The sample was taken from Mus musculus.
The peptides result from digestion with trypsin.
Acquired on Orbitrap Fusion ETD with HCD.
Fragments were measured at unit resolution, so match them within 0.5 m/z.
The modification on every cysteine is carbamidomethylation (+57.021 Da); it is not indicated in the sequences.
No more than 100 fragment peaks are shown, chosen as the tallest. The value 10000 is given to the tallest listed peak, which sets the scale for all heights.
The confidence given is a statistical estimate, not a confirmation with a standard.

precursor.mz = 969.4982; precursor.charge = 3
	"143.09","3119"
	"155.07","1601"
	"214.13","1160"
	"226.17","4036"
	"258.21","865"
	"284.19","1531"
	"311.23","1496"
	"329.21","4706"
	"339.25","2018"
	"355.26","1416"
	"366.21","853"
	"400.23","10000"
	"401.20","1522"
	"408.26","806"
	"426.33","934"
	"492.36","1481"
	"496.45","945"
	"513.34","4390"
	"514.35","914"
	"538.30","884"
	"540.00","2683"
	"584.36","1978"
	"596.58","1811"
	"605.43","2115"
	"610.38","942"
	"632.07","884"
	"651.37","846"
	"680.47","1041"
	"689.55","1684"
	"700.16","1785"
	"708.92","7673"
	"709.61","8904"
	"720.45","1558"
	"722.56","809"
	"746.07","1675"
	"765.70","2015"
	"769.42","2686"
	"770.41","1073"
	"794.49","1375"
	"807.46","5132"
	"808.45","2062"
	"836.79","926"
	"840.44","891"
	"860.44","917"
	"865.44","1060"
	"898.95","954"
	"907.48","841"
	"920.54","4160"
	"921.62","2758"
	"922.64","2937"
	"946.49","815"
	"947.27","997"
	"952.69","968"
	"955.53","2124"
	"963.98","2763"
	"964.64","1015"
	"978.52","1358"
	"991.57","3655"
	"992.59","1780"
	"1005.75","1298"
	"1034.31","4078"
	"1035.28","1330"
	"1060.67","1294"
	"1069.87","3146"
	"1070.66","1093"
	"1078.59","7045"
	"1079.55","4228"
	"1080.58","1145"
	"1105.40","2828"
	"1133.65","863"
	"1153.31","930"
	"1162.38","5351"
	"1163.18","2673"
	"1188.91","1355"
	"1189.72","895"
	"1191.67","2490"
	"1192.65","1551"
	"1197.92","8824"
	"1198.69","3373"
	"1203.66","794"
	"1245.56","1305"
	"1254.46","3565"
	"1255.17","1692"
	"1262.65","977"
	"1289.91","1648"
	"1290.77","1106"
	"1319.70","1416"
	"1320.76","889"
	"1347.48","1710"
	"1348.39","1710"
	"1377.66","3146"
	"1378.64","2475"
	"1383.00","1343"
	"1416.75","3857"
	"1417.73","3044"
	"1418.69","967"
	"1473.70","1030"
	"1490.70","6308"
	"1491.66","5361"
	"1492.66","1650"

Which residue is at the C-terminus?
Residue: lysine (K).

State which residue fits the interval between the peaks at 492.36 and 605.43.
Measured gap 113.07 versus residue mass 113.08: a match to leucine or isoleucine (L/I).

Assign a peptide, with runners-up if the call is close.
(+43.01)-VADALANAAGHLDDLPGALSALSDLHAHK, probability 85%

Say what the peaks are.
284.19  y2
355.26  y3
492.36  y4
605.43  y5
720.45  y6
807.46  y7
920.54  y8
991.57  y9
496.45  y9++
1078.59  y10
540.00  y10++
1191.67  y11
596.58  y11++
1319.70  y13
1416.75  y14
708.92  y14++
765.70  y15++
1005.75  y19++
1034.31  y20++
1069.87  y21++
1105.40  y22++
1162.38  y23++
1197.92  y24++
1254.46  y25++
836.79  y25+++
1289.91  y26++
1347.48  y27++
1383.00  y28++
143.09  b1
214.13  b2
329.21  b3
400.23  b4
513.34  b5
584.36  b6
769.42  b8
840.44  b9
1377.66  b14
689.55  b14++
1490.70  b15
746.07  b15++
794.49  b16++
632.07  b13++ or y12++
1060.67  y21-H2O++ or y10-H2O
1262.65  b13 or y12
401.20  b4 isotope
514.35  b5 isotope
770.41  b8 isotope
808.45  y7 isotope
921.62  y8 isotope
992.59  y9 isotope
1079.55  y10 isotope
1192.65  y11 isotope
1320.76  y13 isotope
1378.64  b14 isotope
1417.73  y14 isotope
1491.66  b15 isotope

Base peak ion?
The peak at m/z 400.23 is assigned to b4, which represents the first 4 residues (VADA), charge 1+.

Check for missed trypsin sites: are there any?
No missed cleavages.

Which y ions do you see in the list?
y2, y3, y4, y5, y6, y7, y8, y9, y10, y11, y13, y14, y15, y19, y20, y21, y22, y23, y24, y25, y26, y27 and y28.